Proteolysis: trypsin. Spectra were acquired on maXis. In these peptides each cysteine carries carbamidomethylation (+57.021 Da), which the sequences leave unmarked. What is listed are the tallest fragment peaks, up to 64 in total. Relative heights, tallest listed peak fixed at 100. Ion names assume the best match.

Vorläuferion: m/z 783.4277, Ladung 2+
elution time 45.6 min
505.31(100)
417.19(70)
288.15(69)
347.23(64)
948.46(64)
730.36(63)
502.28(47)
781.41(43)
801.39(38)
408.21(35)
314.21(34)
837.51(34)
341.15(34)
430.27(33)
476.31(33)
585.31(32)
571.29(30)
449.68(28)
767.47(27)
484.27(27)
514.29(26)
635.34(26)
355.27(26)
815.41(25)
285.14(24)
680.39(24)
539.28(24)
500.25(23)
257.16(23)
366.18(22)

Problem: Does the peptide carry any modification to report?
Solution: No, none to report.

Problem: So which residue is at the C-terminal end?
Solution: Lysine, K.

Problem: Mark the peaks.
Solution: 347.23 (y3 +TVK), 505.31 (y5 +GT), 288.15 (b2 +MR), 417.19 (b3 +E), 730.36 (b6 +IAE), 801.39 (b7 +A), 948.46 (b8 +F), 430.27 (y4-H2O)

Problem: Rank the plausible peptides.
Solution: MREIAEAFLGTTVK
Reliability: very high, 99%
Other possibilities: -

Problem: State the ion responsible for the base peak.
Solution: The annotation at m/z 505.31 is y5, which stands for the last 5 residues (GTTVK), charge 1+.

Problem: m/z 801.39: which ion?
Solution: The signal at m/z 801.39 corresponds to b7, namely the first 7 residues (MREIAEA), charge 1+.

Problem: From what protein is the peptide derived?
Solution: Heat shock cognate 70 kDa protein (LOC123402646, A0A8I7BHK8), residues 131 to 144.

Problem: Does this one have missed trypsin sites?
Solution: Total missed: 1 (after R2).